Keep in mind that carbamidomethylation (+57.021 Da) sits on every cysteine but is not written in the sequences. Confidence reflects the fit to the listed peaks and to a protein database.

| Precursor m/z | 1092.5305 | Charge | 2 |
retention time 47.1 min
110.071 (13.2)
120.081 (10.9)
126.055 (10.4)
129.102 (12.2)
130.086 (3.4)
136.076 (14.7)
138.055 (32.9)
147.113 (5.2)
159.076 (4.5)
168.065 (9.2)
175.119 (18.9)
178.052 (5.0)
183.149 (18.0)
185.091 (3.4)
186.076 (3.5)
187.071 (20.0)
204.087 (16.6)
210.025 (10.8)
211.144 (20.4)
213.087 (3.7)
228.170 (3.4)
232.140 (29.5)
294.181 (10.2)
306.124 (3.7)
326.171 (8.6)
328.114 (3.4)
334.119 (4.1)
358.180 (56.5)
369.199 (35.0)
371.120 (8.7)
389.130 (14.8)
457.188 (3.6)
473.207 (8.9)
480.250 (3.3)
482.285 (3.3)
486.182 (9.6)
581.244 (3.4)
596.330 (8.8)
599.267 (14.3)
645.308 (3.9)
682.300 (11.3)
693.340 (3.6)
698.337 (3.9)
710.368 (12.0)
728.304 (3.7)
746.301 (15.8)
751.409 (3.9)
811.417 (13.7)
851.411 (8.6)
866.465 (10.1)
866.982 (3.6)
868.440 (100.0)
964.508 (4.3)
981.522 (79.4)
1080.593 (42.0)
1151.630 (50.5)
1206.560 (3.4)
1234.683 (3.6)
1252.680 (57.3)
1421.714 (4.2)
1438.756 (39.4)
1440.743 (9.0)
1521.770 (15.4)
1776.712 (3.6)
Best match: DASDPLM[+15.9949]WTAVIGTNNIHGR
Assignment confidence: 99%
Mods: oxidation on M7; Chemical formula: C93H146N28O31S; Calculated mass: 2183.0430 Da; Error: +1.6 ppm; Bonds covered: 17 of 19; Protein match: Transmembrane protease serine 12 (TMPRSS12, Q86WS5); Location: 126-145; Measured neutral mass: 2183.046 Da; Order not fixed by the main ion series: D1-A2, S3-D4
Identified fragments: 110.071 (immonium H), 159.076 (a2), 175.119 (y1), 183.149 (int(PL-28)), 185.091 (int(DP-28)), 187.071 (b2), 211.144 (int(PL)), 213.087 (int(DP)), 232.140 (y2), 326.171 (int(DPL)), 358.180 (int(PLM[+15.9949])), 369.199 (y3), 371.120 (b4-18), 389.130 (b4), 473.207 (int(DPLM[+15.9949])), 482.285 (y4), 486.182 (b5), 596.330 (y5), 599.267 (b6), 645.308 (int(PLM[+15.9949]WT)), 682.300 (b7-64), 693.340 (y6-17), 710.368 (y6), 746.301 (b7), 811.417 (y7), 851.411 (y8-17), 868.440 (y8), 981.522 (y9), 1080.593 (y10), 1151.630 (y11), 1252.680 (y12), 1421.714 (y13-17), 1438.756 (y13)

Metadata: The sample under study is from Homo sapiens. Recorded for this sample: material: ejaculated spermatozoa. The digestion used trypsin. Fragmented using HCD.